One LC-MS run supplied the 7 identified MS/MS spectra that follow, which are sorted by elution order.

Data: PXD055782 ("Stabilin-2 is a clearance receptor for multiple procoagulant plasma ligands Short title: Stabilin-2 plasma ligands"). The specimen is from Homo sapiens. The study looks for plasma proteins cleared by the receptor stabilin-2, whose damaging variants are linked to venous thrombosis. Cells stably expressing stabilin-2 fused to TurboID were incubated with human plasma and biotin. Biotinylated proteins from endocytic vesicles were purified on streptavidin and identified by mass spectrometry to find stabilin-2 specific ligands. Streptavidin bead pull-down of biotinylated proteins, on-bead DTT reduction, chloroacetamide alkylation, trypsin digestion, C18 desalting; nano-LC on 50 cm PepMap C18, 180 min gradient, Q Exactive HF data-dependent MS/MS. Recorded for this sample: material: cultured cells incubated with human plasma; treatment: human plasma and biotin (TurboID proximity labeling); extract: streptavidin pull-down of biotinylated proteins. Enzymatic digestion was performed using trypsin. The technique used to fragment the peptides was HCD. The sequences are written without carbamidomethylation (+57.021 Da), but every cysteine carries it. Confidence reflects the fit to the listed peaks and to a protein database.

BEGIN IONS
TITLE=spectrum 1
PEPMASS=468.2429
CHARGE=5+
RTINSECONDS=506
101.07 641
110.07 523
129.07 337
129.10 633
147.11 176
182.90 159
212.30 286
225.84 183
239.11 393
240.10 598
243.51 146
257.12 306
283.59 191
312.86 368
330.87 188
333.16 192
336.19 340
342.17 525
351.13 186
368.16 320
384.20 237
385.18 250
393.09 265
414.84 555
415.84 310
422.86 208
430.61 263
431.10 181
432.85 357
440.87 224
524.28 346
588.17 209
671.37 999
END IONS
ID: QQQQQQQGHKAPAAHPEGQLK [90%]
Taxon: Homo sapiens; Observed mass: 2336.178 Da
Explained peaks:
147.11 y1
671.37 y6
336.19 y6^2
524.28 y10^2
257.12 b2
385.18 b3
129.10 y1-H2O
239.11 b2-H2O
240.10 b2-NH3
368.16 b3-NH3
101.07 a1
110.07 H immonium

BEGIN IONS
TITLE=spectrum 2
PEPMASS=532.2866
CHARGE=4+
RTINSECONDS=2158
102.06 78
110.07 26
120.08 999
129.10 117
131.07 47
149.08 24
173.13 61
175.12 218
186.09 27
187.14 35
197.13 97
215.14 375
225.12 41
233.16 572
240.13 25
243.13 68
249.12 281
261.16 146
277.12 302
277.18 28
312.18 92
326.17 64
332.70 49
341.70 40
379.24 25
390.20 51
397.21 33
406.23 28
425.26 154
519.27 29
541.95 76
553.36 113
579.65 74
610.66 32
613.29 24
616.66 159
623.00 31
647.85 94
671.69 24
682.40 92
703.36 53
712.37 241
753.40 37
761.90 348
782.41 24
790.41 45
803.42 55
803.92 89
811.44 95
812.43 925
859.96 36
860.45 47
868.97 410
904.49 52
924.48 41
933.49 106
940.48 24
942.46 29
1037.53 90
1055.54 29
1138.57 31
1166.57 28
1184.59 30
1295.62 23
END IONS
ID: LFELTVERTPEEEKLHR [99%]
Taxon: Homo sapiens; Observed mass: 2125.117 Da
Explained peaks:
175.12 y1
312.18 y2
425.26 y3
553.36 y4
277.18 y4^2
682.40 y5
341.70 y5^2
811.44 y6
406.23 y6^2
940.48 y7
1037.53 y8
519.27 y8^2
647.85 y10^2
712.37 y11^2
761.90 y12^2
812.43 y13^2
541.95 y13^3
868.97 y14^2
579.65 y14^3
933.49 y15^2
671.69 y16^3
261.16 b2
390.20 b3
332.70 y5-H2O^2
703.36 y11-H2O^2
803.42 y13-H2O^2
803.92 y13-NH3^2
859.96 y14-H2O^2
860.45 y14-NH3^2
924.48 y15-H2O^2
233.16 a2
187.14 internal LT-CO
197.13 internal LT-H2O
215.14 internal LT
225.12 internal EL-H2O
243.13 internal EL
249.12 internal FE-CO
277.12 internal FE
102.06 E immonium
110.07 H immonium
120.08 F immonium

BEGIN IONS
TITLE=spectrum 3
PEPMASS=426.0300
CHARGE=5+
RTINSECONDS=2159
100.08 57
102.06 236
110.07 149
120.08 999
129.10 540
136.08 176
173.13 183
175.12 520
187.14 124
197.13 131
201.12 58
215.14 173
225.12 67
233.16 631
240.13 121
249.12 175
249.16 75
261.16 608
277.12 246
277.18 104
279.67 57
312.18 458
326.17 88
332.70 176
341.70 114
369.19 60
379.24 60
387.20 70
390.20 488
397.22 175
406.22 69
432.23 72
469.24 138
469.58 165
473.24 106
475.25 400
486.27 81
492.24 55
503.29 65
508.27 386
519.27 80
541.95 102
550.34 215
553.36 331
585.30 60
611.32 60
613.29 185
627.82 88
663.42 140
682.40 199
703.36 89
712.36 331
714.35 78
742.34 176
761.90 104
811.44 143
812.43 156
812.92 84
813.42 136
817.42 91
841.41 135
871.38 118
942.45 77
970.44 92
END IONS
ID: LFELTVERTPEEEKLHR [99%]
Taxon: Homo sapiens; Observed mass: 2125.114 Da
Explained peaks:
175.12 y1
312.18 y2
553.36 y4
277.18 y4^2
682.40 y5
341.70 y5^2
811.44 y6
406.22 y6^2
519.27 y8^2
432.23 y10^3
712.36 y11^2
475.25 y11^3
761.90 y12^2
508.27 y12^3
541.95 y13^3
261.16 b2
390.20 b3
503.29 b4
332.70 y5-H2O^2
397.22 y6-H2O^2
703.36 y11-H2O^2
233.16 a2
173.13 internal TV-CO
187.14 internal LT-CO
197.13 internal LT-H2O
201.12 internal TV
215.14 internal LT
249.12 internal FE-CO
277.12 internal FE
369.19 internal ERT-H2O
387.20 internal ERT
486.27 internal TVER
102.06 E immonium
110.07 H immonium
120.08 F immonium

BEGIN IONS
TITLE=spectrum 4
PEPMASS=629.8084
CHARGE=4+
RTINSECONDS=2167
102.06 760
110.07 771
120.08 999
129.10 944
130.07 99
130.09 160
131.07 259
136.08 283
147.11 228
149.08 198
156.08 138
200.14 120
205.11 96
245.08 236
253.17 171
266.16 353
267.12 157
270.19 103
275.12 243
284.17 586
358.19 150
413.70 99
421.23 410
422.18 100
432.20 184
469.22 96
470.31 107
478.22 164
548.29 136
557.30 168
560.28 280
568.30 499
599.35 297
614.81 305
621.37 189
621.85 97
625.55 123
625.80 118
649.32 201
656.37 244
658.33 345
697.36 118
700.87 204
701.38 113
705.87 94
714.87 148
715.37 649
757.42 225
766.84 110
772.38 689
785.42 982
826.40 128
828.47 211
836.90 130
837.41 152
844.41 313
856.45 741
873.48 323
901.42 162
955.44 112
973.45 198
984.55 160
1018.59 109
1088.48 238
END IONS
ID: IRLSEGEAKEDSLDEEFFHHK [99%]
Taxon: Homo sapiens; Observed mass: 2515.204 Da
Explained peaks:
147.11 y1
284.17 y2
421.23 y3
568.30 y4
715.37 y5
358.19 y5^2
844.41 y6
973.45 y7
1088.48 y8
766.84 y12^2
270.19 b2
470.31 b4
599.35 b5
656.37 b6
785.42 b7
856.45 b8
984.55 b9
557.30 b10^2
614.81 b11^2
658.33 b12^2
714.87 b13^2
772.38 b14^2
836.90 b15^2
901.42 b16^2
129.10 y1-H2O
130.09 y1-NH3
266.16 y2-H2O
826.40 y6-H2O
413.70 y6-H2O^2
955.44 y7-H2O
478.22 y7-H2O^2
253.17 b2-NH3
548.29 b10-H2O^2
649.32 b12-H2O^2
705.87 b13-H2O^2
757.42 a7
625.55 precursor-NH3^4
200.14 internal AK
245.08 internal ED
275.12 internal HH
432.20 internal FFH
102.06 E immonium
110.07 H immonium
120.08 F immonium
625.80 precursor-NH3^4 13C
837.41 b15^2 13C

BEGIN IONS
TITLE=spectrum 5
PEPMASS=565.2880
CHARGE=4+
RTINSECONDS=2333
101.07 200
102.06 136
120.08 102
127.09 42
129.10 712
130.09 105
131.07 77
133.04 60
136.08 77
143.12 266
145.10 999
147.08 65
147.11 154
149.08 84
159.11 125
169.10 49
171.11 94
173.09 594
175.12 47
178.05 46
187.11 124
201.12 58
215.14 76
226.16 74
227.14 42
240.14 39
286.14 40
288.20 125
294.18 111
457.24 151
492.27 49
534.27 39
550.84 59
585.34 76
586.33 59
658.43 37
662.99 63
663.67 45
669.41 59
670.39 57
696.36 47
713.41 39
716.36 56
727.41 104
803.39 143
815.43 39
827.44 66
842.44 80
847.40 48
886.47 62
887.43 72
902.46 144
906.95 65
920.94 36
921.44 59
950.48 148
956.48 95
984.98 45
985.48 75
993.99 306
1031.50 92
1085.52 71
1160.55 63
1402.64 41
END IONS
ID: TAVSSELRTEVEENQKYFK [99%]
Taxon: Homo sapiens; Observed mass: 2257.123 Da
Explained peaks:
147.11 y1
294.18 y2
457.24 y3
585.34 y4
827.44 y6
956.48 y7
1085.52 y8
842.44 y13^2
906.95 y14^2
950.48 y15^2
993.99 y16^2
662.99 y16^3
173.09 b2
716.36 b13^2
129.10 y1-H2O
130.09 y1-NH3
534.27 y8-H2O^2
984.98 y16-H2O^2
985.48 y16-NH3^2
145.10 a2
143.12 internal AV-CO
159.11 internal VS-CO
169.10 internal VS-H2O
171.11 internal AV
187.11 internal VS
101.07 Q immonium
102.06 E immonium
120.08 F immonium
136.08 Y immonium

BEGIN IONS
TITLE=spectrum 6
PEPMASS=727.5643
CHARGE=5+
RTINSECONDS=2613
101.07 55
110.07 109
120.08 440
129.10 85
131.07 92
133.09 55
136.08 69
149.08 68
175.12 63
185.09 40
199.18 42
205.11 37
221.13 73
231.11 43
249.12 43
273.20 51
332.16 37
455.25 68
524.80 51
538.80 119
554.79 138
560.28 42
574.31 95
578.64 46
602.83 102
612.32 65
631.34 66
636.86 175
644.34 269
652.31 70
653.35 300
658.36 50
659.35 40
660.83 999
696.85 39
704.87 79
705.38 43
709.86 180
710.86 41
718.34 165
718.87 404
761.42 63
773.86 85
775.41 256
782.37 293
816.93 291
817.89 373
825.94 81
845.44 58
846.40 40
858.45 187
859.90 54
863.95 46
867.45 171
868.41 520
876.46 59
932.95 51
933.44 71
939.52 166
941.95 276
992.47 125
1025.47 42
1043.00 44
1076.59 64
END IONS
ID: IIRQEEGLHAGTMLTTFTAQDPDRYMQQNIR [99%]
Taxon: Homo sapiens; Observed mass: 3632.785 Da
Explained peaks:
175.12 y1
658.36 y5
554.79 y8^2
660.83 y10^2
718.34 y11^2
782.37 y12^2
817.89 y13^2
868.41 y14^2
941.95 y15^2
992.47 y16^2
1043.00 y17^2
939.52 b8
1076.59 b9
538.80 b9^2
574.31 b10^2
602.83 b11^2
653.35 b12^2
718.87 b13^2
775.41 b14^2
825.94 b15^2
876.46 b16^2
652.31 y10-NH3^2
773.86 y12-NH3^2
859.90 y14-NH3^2
932.95 y15-H2O^2
933.44 y15-NH3^2
644.34 b12-H2O^2
709.86 b13-H2O^2
816.93 b15-H2O^2
867.45 b16-H2O^2
199.18 a2
221.13 internal TF-CO
231.11 internal TF-H2O
249.12 internal TF
101.07 Q immonium
110.07 H immonium
120.08 F immonium
136.08 Y immonium

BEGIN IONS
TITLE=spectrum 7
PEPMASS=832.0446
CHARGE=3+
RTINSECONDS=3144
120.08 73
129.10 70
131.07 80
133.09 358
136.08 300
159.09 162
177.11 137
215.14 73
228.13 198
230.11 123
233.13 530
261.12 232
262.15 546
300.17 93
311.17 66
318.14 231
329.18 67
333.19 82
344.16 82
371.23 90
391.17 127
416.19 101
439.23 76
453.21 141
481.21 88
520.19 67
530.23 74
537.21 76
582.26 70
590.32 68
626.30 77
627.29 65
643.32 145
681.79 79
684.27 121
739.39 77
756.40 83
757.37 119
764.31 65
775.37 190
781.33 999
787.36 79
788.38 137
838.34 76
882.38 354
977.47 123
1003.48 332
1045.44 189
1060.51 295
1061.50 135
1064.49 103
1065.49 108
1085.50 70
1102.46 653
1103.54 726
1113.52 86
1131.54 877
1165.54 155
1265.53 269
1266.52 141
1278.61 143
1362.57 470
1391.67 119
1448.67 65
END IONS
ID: ELRDFNLDGAPYGYTPFCDSR selected as M+1 [90%]
Observed mass: 2493.112 Da (M+1 peak)
Explained peaks:
262.15 y2
537.21 y4
684.27 y5
781.33 y6
391.17 y6^2
882.38 y7
1045.44 y8
1102.46 y9
1265.53 y10
1362.57 y11
681.79 y11^2
775.37 b6
1003.48 b8
1060.51 b9
1131.54 b10
1391.67 b12
1448.67 b13
520.19 y4-NH3
764.31 y6-NH3
643.32 b5-H2O
757.37 b6-H2O
1113.52 b10-H2O
215.14 a2
228.13 internal NL
233.13 internal PY-CO
261.12 internal PY
318.14 internal PYG
481.21 internal PYGY
582.26 internal PYGYT
120.08 F immonium
136.08 Y immonium